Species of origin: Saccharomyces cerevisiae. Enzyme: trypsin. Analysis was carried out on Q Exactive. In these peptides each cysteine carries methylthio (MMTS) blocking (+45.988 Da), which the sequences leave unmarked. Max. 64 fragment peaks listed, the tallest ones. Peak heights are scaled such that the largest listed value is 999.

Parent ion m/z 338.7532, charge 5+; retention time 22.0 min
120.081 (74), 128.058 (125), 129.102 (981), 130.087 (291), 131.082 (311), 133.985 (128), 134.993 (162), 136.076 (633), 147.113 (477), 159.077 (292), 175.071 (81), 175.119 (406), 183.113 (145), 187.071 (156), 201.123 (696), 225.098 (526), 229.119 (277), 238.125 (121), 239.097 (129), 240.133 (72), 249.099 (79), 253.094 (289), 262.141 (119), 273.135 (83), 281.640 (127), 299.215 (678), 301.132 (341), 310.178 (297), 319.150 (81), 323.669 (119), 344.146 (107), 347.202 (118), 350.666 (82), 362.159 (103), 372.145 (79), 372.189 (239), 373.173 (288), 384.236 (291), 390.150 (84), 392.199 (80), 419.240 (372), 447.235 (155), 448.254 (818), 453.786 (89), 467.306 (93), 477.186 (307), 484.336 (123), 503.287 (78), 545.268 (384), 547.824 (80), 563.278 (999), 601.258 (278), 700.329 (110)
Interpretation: SHHDIDSDHAQHYK, probability 0.99
PTMs: none
Calculated mass: 1688.7291 Da
Bonds covered: 8 of 13
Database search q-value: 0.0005
Neutral mass: 1688.730 Da
Ion assignments:
120.081 74 none
128.058 125 none
129.102 981 y1-H2O
130.087 291 y1-NH3
131.082 311 none
133.985 128 none
134.993 162 none
136.076 633 Y immonium
147.113 477 y1
159.077 292 none
175.071 81 none
175.119 406 none
183.113 145 none
187.071 156 none
201.123 696 none
225.098 526 b2
229.119 277 none
238.125 121 none
239.097 129 b4^2+
240.133 72 none
249.099 79 none
253.094 289 none
262.141 119 none
273.135 83 none
281.640 127 none
299.215 678 none
301.132 341 none
310.178 297 y2
319.150 81 none
323.669 119 y5^2+
344.146 107 b3-H2O
347.202 118 none
350.666 82 none
362.159 103 b3
372.145 79 none
372.189 239 none
373.173 288 none
384.236 291 none
390.150 84 int HHD
392.199 80 y6^2+
419.240 372 none
447.235 155 y3
448.254 818 none
453.786 89 none
467.306 93 none
477.186 307 b4
484.336 123 none
503.287 78 none
545.268 384 none
547.824 80 none
563.278 999 none
601.258 278 none
700.329 110 none